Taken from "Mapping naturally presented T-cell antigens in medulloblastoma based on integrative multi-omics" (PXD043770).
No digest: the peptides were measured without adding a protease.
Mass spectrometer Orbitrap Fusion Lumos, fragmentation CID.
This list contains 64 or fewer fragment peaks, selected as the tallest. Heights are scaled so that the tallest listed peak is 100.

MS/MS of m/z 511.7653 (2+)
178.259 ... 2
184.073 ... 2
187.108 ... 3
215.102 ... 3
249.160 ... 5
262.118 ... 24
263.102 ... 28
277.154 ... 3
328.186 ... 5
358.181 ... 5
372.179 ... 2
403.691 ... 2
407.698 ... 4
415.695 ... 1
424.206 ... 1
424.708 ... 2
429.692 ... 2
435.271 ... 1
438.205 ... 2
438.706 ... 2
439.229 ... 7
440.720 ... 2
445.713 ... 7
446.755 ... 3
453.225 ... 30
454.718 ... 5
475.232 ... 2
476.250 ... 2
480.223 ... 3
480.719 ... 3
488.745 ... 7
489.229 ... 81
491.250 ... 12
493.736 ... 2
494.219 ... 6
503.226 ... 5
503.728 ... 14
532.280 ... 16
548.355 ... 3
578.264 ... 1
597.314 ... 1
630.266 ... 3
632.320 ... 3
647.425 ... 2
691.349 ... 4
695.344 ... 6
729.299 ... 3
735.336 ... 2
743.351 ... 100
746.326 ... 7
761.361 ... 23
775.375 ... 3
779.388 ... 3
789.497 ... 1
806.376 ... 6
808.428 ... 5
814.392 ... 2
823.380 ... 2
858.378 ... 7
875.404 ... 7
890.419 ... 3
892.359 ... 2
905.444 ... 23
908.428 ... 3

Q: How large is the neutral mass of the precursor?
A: 1021.516 Da, from (m/z − 1.00728) × 2.

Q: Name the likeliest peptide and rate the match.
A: DVIYPM(+15.99)AVV
Probability correct: 99%

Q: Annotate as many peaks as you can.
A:
  532.280 y5
  695.344 y6
  808.428 y7
  215.102 b2
  328.186 b3
  491.250 b4
  735.336 b6
  806.376 b7
  905.444 b8
  187.108 a2

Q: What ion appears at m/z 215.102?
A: The signal at m/z 215.102 corresponds to b2, namely the first 2 residues (DV), charge 1+.

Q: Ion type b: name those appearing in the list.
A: b2, b3, b4, b6, b7 and b8.

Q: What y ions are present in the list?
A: y5, y6 and y7.